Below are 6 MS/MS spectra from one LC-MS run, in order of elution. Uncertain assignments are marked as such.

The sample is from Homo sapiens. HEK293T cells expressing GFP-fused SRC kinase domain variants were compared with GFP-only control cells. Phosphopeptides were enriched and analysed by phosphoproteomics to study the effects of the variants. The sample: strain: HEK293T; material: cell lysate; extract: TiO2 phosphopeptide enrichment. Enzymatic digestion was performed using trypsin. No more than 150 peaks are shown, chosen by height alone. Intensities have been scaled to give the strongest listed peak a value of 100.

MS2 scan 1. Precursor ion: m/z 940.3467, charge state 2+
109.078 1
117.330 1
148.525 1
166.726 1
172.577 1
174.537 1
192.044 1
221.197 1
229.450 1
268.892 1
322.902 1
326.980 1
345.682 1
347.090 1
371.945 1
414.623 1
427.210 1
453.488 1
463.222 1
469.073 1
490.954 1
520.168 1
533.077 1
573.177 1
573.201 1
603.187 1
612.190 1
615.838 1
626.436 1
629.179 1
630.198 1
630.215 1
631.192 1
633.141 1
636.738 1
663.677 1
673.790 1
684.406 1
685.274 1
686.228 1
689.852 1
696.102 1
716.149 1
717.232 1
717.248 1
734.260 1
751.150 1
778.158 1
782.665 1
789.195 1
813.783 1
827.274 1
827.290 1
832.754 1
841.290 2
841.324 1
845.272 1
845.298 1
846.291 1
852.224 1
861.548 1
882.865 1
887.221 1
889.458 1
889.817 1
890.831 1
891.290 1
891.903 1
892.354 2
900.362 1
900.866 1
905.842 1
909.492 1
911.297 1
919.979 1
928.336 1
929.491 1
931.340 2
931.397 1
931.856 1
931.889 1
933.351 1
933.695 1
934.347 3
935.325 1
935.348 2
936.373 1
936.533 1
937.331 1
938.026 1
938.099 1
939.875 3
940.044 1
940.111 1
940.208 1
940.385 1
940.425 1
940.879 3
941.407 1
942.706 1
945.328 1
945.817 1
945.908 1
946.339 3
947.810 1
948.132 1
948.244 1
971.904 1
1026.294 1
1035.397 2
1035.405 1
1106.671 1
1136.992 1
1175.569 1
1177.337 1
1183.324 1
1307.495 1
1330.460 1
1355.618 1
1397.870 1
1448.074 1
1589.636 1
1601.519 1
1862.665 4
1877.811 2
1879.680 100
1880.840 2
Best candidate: TPMY(ph)GSQTPMY(ph)GSGSR (prob. 50%); or TPMY(ph)GSQTPMYGSGS(ph)R (prob. 20%); or TPMY(ph)GSQTPMYGS(ph)GSR (prob. 20%)
Identified fragments for the first candidate:
* 463.222 = y5
* 573.177 = b4
* 612.190 = b5-H2O
* 630.198 = b5
* 717.232 = b6
* 827.274 = b7-H2O
* 841.290 = y14^2+
* 845.298 = b7
* 889.817 = y15^2+
* 928.336 = b8-H2O
* 931.340 = precursor-H2O^2+
* 934.347 = y8
* 935.348 = y8 13C
* 946.339 = b8
* 1035.397 = y9
* 1307.495 = y12
* 1601.519 = b14-NH3
* 1879.680 = precursor

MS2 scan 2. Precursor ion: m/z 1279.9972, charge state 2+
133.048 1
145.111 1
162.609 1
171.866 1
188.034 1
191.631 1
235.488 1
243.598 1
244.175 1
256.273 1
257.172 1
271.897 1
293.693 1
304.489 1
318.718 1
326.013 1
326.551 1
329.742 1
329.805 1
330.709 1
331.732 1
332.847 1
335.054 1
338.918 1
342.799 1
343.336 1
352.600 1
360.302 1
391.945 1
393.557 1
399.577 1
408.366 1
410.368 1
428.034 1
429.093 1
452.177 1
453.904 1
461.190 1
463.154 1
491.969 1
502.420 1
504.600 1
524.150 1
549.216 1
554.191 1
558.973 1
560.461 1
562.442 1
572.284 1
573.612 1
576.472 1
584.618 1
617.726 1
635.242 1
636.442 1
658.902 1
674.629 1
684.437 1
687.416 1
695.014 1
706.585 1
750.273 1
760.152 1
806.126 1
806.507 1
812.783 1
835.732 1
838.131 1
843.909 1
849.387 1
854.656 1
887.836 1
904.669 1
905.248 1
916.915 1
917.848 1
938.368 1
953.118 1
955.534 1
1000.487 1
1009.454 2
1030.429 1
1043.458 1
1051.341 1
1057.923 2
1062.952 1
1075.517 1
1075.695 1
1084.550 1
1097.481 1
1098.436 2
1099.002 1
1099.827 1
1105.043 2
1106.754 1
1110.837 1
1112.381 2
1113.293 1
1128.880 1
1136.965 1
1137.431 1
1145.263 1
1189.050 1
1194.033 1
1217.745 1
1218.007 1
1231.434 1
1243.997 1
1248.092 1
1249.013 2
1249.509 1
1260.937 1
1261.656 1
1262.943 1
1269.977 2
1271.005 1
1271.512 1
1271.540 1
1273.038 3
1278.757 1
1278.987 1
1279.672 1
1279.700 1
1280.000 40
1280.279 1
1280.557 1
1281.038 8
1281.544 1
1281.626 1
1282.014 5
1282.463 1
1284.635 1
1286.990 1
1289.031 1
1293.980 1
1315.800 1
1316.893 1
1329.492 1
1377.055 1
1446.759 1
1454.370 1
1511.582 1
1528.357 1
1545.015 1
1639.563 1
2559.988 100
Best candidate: (pyro)-QDHPSSM(ox)GVY(ph)GQESGGFSGPGENR (prob. 35%); or (pyro)-QDHPSSM(ox)GVYGQESGGFS(ph)GPGENR (prob. 15%); or (pyro)-QDHPSSM(ox)GVYGQES(ph)GGFSGPGENR (prob. 10%)
Identified fragments for the first candidate:
* 572.284 = y5
* 635.242 = b6
* 938.368 = b9
* 1098.436 = y21^2+
* 1271.005 = precursor-H2O^2+
* 1271.512 = precursor-H2O^2+ 13C
* 1280.000 = precursor^2+
* 1639.563 = b15

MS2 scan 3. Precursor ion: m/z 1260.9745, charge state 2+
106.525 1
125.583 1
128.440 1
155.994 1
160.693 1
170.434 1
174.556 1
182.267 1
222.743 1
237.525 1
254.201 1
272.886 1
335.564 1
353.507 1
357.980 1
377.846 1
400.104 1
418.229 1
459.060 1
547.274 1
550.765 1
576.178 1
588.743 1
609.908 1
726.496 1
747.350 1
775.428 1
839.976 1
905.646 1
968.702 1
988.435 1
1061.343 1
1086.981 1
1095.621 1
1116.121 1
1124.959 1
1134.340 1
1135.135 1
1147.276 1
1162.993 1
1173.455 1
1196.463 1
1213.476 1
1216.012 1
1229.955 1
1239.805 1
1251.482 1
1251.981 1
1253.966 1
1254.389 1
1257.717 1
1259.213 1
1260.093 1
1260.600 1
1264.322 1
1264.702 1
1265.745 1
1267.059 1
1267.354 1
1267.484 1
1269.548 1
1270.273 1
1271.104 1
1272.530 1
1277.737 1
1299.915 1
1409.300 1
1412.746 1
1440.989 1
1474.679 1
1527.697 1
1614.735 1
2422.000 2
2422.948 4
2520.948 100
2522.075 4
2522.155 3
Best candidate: RTEGY(ph)AAFQEDS(ph)SGDEAESPSK (prob. 15%); or RTEGY(ph)AAFQEDSS(ph)GDEAESPSK (prob. 10%); or RT(ph)EGY(ph)AAFQEDSSGDEAESPSK (prob. 5%)
Identified fragments for the first candidate:
* 418.229 = y4
* 547.274 = y5
* 747.350 = y7
* 988.435 = y10-H2O
* 2520.948 = precursor

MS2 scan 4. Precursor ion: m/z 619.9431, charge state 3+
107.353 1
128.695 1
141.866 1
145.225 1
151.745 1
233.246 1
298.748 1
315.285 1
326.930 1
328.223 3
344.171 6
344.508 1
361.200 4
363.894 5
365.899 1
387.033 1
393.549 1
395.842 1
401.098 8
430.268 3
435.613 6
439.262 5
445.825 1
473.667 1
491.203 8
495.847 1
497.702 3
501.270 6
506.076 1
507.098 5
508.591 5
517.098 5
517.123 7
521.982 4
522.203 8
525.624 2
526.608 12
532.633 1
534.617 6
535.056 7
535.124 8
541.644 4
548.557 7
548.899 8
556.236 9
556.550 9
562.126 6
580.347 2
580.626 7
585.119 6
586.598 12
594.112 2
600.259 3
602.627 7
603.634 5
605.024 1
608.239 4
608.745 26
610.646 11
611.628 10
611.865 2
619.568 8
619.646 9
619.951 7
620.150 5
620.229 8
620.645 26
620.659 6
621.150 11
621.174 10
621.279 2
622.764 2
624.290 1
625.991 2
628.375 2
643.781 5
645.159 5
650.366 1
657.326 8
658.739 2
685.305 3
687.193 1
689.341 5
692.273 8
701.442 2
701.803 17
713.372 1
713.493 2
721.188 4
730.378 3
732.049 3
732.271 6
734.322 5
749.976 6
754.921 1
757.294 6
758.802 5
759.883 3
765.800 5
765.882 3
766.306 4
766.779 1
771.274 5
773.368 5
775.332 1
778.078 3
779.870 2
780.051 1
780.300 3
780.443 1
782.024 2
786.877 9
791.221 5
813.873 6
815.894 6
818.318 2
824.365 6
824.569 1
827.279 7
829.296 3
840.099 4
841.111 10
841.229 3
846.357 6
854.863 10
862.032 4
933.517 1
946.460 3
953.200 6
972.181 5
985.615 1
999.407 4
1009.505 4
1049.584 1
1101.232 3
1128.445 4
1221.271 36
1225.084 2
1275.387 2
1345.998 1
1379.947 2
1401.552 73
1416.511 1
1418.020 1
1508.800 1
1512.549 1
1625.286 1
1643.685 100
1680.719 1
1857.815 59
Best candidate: TIIEWSESHDRGY(ph)GK (prob. 98%)
Modifications: phosphorylation on Y13; Formula: C78H117N22O29P; Mass error: -1.1 ppm
Identified fragments:
* 328.223 = b3
* 439.262 = b4-H2O
* 491.203 = y8-H2O^2+
* 608.239 = y10^2+
* 692.273 = y11-H2O^2+
* 730.378 = b6
* 757.294 = y6-H2O
* 765.800 = y12^2+
* 766.306 = y12^2+ 13C
* 946.460 = b8
* 999.407 = y8
* 1128.445 = y9
* 1401.552 = y11
* 1643.685 = y13
* 1857.815 = precursor

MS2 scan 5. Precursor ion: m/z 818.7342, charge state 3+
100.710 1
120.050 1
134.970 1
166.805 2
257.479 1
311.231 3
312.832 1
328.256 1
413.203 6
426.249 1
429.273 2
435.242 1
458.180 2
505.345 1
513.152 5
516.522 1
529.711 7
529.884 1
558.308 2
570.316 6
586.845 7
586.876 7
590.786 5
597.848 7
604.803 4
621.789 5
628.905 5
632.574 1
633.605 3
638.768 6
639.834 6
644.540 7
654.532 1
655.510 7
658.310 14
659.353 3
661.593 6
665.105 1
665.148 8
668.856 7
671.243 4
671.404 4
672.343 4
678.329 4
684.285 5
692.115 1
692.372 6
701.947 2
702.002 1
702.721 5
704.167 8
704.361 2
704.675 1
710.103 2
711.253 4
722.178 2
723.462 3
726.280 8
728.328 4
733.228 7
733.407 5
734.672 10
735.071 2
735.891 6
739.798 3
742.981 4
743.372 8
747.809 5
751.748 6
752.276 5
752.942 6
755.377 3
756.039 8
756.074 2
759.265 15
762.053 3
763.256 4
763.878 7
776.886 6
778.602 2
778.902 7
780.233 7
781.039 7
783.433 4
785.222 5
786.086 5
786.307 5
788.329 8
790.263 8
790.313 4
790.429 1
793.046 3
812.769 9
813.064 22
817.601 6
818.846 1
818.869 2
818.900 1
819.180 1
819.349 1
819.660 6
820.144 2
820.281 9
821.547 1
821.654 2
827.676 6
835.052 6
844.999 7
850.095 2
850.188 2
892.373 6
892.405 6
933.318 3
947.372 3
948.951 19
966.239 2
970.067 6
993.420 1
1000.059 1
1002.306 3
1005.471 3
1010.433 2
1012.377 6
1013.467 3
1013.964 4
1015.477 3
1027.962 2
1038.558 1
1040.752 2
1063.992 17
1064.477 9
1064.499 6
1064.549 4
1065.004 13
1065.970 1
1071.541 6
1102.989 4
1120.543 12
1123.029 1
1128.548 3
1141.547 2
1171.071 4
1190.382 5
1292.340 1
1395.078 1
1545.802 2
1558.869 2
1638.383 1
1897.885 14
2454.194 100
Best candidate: ITLTEIEPSVETTTQEKT(ph)PEK (prob. 70%); or ITLTEIEPSVETTT(ph)QEKTPEK (prob. 5%); or ITLTEIEPSVETT(ph)TQEKTPEK (prob. 5%); or ITLTEIEPSVET(ph)TTQEKTPEK (prob. 5%)
Identified fragments for the first candidate:
* 429.273 = b4
* 558.308 = b5
* 621.789 = y10^2+
* 671.404 = b6
* 778.902 = y14-H3PO4^2+
* 781.039 = y20^3+
* 786.086 = precursor-H3PO4^3+
* 813.064 = precursor-NH3^3+
* 892.405 = y15^2+
* 948.951 = y16^2+
* 1013.467 = y17^2+
* 1013.964 = y17^2+ 13C
* 1063.992 = y18^2+
* 1064.499 = y18^2+ 13C
* 1065.004 = y18^2+ 13C2
* 1071.541 = y19-H3PO4^2+
* 1120.543 = y19^2+
* 1171.071 = y20^2+
* 2454.194 = precursor

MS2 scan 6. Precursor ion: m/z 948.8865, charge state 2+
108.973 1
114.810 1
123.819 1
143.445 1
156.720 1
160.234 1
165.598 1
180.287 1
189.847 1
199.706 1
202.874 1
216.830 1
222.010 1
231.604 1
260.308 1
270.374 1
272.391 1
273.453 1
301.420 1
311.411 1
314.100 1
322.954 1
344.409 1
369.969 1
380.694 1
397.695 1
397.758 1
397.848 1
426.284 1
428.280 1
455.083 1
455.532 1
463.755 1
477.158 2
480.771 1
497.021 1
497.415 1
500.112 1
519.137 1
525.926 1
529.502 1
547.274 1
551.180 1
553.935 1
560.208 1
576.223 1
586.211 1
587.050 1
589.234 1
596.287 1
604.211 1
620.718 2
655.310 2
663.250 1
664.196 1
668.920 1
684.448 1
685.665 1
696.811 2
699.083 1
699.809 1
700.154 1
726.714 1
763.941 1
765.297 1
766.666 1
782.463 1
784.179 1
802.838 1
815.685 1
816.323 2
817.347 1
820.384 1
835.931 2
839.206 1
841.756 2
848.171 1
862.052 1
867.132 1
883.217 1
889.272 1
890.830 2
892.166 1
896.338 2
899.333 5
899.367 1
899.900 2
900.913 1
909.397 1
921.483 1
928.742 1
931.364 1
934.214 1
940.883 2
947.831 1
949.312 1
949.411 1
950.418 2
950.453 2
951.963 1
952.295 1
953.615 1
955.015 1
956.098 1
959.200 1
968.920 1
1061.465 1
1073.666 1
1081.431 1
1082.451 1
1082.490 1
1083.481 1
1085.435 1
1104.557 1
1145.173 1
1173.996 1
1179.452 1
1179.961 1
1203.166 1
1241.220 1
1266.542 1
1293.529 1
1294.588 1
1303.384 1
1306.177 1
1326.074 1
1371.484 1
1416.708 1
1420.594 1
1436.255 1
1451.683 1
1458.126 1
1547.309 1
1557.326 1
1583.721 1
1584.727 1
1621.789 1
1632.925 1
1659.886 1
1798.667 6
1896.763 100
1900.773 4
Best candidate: GY(ph)GFVSFKDPS(ph)DYVR (prob. 45%); or GY(ph)GFVSFKDPSDY(ph)VR (prob. 45%)
Identified fragments for the first candidate:
* 604.211 = b5
* 696.811 = y11^2+
* 816.323 = y6
* 899.900 = precursor-H3PO4^2+
* 1081.431 = b9
* 1293.529 = y10